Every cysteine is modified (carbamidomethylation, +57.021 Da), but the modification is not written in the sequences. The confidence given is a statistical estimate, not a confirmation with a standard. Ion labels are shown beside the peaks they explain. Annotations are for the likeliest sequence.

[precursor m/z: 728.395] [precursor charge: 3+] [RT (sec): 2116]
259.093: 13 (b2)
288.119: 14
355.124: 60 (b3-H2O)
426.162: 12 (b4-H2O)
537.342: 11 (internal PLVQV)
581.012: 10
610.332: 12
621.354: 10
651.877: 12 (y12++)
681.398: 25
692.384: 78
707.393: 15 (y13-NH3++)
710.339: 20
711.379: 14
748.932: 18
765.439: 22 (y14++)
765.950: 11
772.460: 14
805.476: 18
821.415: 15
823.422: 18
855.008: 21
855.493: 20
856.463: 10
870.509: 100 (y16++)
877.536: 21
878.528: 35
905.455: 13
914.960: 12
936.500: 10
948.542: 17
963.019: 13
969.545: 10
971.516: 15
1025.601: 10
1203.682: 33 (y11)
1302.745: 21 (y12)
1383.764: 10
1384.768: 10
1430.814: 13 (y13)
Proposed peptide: EENAPLVQVGGNTLLEMIKK
Confidence in the match: 90%
Alternatives: none in contention
Chemical formula: C95H163N25O31S
Calculated monoisotopic mass: 2182.1668 Da
Share of listed intensity explained: 38%
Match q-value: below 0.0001
Organism: Myxococcus xanthus
Precursor neutral mass: 2182.163 Da
Order taken from the database: N3-A4, P5-L6, G10-K20

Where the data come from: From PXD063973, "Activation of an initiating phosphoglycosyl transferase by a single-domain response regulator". organism=Myxococcus xanthus DK 1622. The sample: strain: DK1622 background; material: cells. Protein digestion was performed with trypsin. Recorded with HCD fragmentation (instrument: Orbitrap Exploris 480).